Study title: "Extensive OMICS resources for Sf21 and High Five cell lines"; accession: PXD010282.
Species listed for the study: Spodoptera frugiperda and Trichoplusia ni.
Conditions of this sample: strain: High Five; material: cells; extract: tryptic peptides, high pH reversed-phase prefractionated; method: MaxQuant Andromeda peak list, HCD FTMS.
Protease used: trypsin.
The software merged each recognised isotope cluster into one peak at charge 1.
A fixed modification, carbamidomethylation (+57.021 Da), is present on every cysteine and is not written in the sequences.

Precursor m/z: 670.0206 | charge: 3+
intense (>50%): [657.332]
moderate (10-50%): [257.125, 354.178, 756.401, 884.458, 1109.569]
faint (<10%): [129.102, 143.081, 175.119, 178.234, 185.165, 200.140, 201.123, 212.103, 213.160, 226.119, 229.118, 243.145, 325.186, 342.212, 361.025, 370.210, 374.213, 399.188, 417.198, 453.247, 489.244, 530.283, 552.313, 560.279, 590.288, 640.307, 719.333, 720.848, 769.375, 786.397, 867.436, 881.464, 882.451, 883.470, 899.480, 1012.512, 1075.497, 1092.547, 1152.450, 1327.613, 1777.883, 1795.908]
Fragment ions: 175.119 -> y1, 374.213 -> y3, 489.244 -> y4, 560.279 -> y5, 657.332 -> y6, 756.401 -> y7, 884.458 -> y8, 1012.512 -> y9, 1109.569 -> y10, 143.081 -> b2, 257.125 -> b3, 370.210 -> b4, 786.397 -> b8, 899.480 -> b9, 640.307 -> y6-NH3, 867.436 -> y8-NH3, 1092.547 -> y10-NH3, 552.313 -> b6-H2O, 769.375 -> b8-NH3, 881.464 -> b9-H2O, 882.451 -> b9-NH3, 342.212 -> a4, 201.123 -> internal IS, 226.119 -> internal PQ, 229.118 -> internal DL, 325.186 -> internal QVP, 354.178 -> internal PQQ, 417.198 -> internal SLTD, 453.247 -> internal PQQV
Possible sequences:
  AANISLTDLPQQVPADQAR, probability 0.99
Mods: none | Formula: C85H142N26O30 | Monoisotopic mass: 2007.0385 Da | Precursor error: +0.7 ppm | Backbone bonds with an ion: 13 of 18 | Precursor neutral mass: 2007.040 Da | Order not shown by the fragments: S5-D8, Q17-A18